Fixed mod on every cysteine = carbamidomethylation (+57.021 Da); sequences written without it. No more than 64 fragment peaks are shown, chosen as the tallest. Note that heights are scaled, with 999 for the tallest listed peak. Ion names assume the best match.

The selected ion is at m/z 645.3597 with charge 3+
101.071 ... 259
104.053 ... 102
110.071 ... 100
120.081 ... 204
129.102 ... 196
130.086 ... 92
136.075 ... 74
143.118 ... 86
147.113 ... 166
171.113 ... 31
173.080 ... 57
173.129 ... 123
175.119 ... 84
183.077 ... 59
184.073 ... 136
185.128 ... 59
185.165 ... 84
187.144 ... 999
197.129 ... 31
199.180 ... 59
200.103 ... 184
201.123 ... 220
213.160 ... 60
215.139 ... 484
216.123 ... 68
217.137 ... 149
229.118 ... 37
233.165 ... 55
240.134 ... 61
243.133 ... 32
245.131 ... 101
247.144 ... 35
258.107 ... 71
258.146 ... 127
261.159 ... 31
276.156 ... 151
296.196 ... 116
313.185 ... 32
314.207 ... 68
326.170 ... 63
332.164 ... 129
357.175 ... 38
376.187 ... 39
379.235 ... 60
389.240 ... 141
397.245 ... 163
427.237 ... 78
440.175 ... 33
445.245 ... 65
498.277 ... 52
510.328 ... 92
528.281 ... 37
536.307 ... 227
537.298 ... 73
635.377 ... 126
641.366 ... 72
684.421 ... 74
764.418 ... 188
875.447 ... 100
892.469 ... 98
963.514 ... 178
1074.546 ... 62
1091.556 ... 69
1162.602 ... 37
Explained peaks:
y1	147.11
y2	276.16
y3	389.24
y4	536.31
y5	635.38
y6	764.42
y7	892.47
y8	963.51
y10	1162.60
b2	215.14
y1-H2O	129.10
y1-NH3	130.09
y2-H2O	258.15
y7-NH3	875.45
y9-NH3	1074.55
b2-H2O	197.13
b4-H2O	397.25
b5-H2O	510.33
b6-H2O	641.37
a2	187.14
internal IS-CO	173.13
internal LA	185.13
internal AQ	200.10
internal IS	201.12
internal IM-CO	217.14
internal EV	229.12
internal FL-CO	233.17
internal LE	243.13
internal IM	245.13
internal VF	247.14
internal QE	258.11
internal FL	261.16
internal LIS-H2O	296.20
internal LAQ	313.19
internal LIS	314.21
internal SIM	332.16
internal QEV	357.18
internal EVF	376.19
internal ISIM	445.25
imm(Q)	101.07
imm(M)	104.05
imm(F)	120.08
Interpretation: TLISIMLAQAQEVFLEK
Probability correct: 99%
Modified residues: none
Mass error: -1.1 ppm
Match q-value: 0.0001
Protein match: Vacuolar protein-sorting protein bro-1 (bro-1, Q7SAN9)
Protein positions: 173-189
Order not shown by the fragments: T1-L2, I3-L7, A8-Q9

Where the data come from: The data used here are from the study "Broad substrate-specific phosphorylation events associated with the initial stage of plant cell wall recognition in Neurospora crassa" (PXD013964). Organism(s): Neurospora crassa. Sample details: strain: FGSC 2489; genotype: wild type; medium: Vogel's salts, pre-grown on 2% sucrose; treatment: glucomannodextrins; dose: 2 mM; time: 2 minute. Enzymatic digestion was performed using trypsin. Data acquired on Q Exactive.